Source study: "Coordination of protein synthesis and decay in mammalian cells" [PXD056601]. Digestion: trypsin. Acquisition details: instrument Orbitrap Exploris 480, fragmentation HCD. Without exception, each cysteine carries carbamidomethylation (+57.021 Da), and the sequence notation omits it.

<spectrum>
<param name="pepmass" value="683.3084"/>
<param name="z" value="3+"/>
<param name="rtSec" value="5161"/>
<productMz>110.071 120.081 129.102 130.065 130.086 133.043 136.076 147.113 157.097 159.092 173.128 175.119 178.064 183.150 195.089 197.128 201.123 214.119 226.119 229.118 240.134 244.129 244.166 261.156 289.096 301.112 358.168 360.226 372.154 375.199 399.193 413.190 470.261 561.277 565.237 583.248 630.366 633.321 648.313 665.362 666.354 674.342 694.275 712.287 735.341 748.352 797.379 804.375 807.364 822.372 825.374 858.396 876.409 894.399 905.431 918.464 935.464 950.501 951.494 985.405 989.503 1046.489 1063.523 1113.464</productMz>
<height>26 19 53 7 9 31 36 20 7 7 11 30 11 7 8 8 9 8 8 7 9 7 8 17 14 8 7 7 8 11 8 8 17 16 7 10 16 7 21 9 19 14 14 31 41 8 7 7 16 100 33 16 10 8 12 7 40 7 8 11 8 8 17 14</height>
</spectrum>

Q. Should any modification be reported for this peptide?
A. No, there is none to report.

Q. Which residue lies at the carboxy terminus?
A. Arginine, written R.

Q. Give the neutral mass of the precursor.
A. (m/z − 1.00728) × 3 = 2046.903 Da.

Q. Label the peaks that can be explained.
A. immonium H at 110.071, immonium C(cam) at 133.043, immonium W at 159.092, int LS-CO at 173.128, y(1) at 175.119, int LS at 201.123, int CQ at 289.096, y(3)-NH3 at 358.168, y(3) at 375.199, b(7)++ at 413.190, y(4) at 561.277, b(5)-H2O at 565.237, b(5) at 583.248, y(5) at 648.313, b(6)-H2O at 694.275, b(6) at 712.287, y(6) at 735.341, y(13)++ at 797.379, b(7)-H2O at 807.364, y(7) at 822.372, b(7) at 825.374, y(8) at 935.464, b(8) at 985.405, y(9)-NH3 at 1046.489, y(9) at 1063.523, b(9) at 1113.464

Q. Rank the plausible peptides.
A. ETHSQELCQLSSSWAER
Posterior probability: 99%
Alternatives: none in contention